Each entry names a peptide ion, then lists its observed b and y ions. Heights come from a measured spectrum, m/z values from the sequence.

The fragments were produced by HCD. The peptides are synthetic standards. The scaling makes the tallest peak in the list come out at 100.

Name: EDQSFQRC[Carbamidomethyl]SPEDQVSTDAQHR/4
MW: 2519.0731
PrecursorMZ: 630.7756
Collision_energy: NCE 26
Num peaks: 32
175.119 5 y_1
245.077 5 b_2
256.140 2 y_4++
312.178 3 y_2
313.654 1 y_5++
364.178 1 y_6++
373.135 3 b_3
407.694 12 y_7++
440.236 2 y_3
446.201 1 b_7++
457.228 5 y_8++
461.548 25 y_12+++
490.559 2 y_13+++
511.274 8 y_4
521.257 5 y_9++
578.771 12 y_10++
595.936 21 y_15+++
626.300 11 y_5
638.622 41 y_16+++
643.292 8 y_11++
687.645 22 y_17+++
691.818 100 y_12++
716.656 51 y_18+++
727.348 11 y_6
735.334 13 y_13++
740.294 3 b_12++
759.342 15 y_19+++
797.684 3 y_20+++
804.323 5 b_13++
814.380 33 y_7
913.449 6 y_8
1156.534 1 y_10

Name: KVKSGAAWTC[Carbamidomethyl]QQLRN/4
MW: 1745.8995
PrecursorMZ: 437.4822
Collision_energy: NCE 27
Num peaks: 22
133.061 30 y_1
201.627 3 y_3++
228.171 5 b_2
276.829 2 b_8+++
289.162 35 y_2
310.512 2 b_9+++
356.266 5 b_3
402.246 100 y_3
406.541 4 b_11+++
409.701 2 y_6++
414.740 23 b_8++
465.264 55 b_9++
530.305 91 y_4
540.275 6 y_14+++
545.279 27 b_10++
609.308 17 b_11++
624.301 26 y_10++
658.363 45 y_5
673.338 7 b_12++
818.394 3 y_6
828.473 10 b_8
929.520 5 b_9

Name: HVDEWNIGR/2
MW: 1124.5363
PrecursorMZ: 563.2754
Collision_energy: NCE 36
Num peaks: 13
175.119 10 y_1
232.140 5 y_2
237.135 37 b_2
334.145 7 b_5++
345.224 3 y_3
352.162 3 b_3
459.267 5 y_4
481.204 3 b_4
645.347 23 y_5
774.389 34 y_6
781.326 4 b_6
889.416 100 y_7
988.485 51 y_8